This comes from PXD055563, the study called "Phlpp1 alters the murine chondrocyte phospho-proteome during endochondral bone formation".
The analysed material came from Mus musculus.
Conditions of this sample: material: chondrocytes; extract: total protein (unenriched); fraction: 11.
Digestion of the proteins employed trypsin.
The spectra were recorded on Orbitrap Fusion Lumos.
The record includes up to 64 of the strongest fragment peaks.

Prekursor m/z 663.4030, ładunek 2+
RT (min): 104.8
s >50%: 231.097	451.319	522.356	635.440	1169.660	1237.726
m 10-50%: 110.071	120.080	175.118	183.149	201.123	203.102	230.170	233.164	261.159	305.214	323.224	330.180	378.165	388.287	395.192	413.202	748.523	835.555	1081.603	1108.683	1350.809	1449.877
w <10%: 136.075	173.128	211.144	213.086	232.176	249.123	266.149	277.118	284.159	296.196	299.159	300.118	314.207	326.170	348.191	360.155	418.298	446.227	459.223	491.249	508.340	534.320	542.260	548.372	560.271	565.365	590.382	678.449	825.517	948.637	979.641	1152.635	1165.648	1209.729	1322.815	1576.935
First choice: TEFLSLLAK[TMTpro]
How sure: almost certain
Alternatives: n/a
Modifications: a TMTpro tag on K9; Chemical formula: C56[13C]7H105N11[15N]2O17; Error: -0.9 ppm; Explained intensity: 57%; Cleavages seen: 7 of 8; Protein match: Unconventional myosin-Ie (Myo1e, E9Q634); Species: Mus musculus; Measured neutral mass: 1324.791 Da; Residues the ladder does not order: T1-E2
Assigned peaks: {"immonium F": 120.080, "internal LS-CO": 173.128, "internal LS": 201.123, "a2": 203.102, "b2-H2O": 213.086, "b2": 231.097, "internal FL-CO": 233.164, "internal EF-CO": 249.123, "internal FL": 261.159, "internal EF": 277.118, "internal LSL-H2O": 296.196, "tag ion": 305.214, "internal LSL": 314.207, "internal FLS-H2O": 330.180, "internal FLS": 348.191, "b3-H2O": 360.155, "b3": 378.165, "y1": 451.319, "b4": 491.249, "y2": 522.356, "b5-H2O": 560.271, "y3": 635.440, "y4": 748.523, "y5": 835.555, "y6": 948.637}